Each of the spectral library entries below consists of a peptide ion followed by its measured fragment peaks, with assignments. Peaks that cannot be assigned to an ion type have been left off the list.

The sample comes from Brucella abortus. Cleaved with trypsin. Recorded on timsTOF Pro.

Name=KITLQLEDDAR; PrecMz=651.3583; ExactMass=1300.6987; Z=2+
<246.154, 25> y2|<325.220, 7> b3-H2O|<343.199, 7> internal TLQ|<361.185, 23> y3|<428.324, 23> a4|
<439.289, 7> b4-NH3|<456.280, 9> internal ITLQ|<456.323, 7> b4|<476.210, 21> y4|<528.779, 13> b9++|
<605.253, 33> y5|<697.462, 12> b6|<718.333, 60> y6|<826.500, 8> b7|<829.369, 10> y7-NH3|
<846.398, 52> y7|<941.542, 7> b8|<959.479, 25> y8|<1039.537, 14> b9-NH3|<1056.554, 56> b9|
<1060.531, 100> y9|<1173.613, 7> y10
//
Probability: 99%

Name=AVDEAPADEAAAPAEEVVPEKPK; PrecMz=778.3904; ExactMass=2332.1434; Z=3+
<316.113, 7> internal DEA|<344.144, 2> internal VDE|<349.216, 5> y6++|<387.152, 4> internal ADEA|<413.166, 5> internal DEAP|
<486.222, 19> b5|<598.350, 13> y5|<647.356, 3> y12++|<697.433, 3> y6|<796.491, 4> y7|
<840.425, 2> y16++|<925.530, 3> y8|<959.988, 10> y19++|<1054.576, 3> y9|<1082.024, 10> y21++|
<1222.679, 5> y11|<1847.938, 100> y18|<1918.973, 24> y19|<2048.019, 13> y20|<2163.050, 20> y21
//
Probability: 99%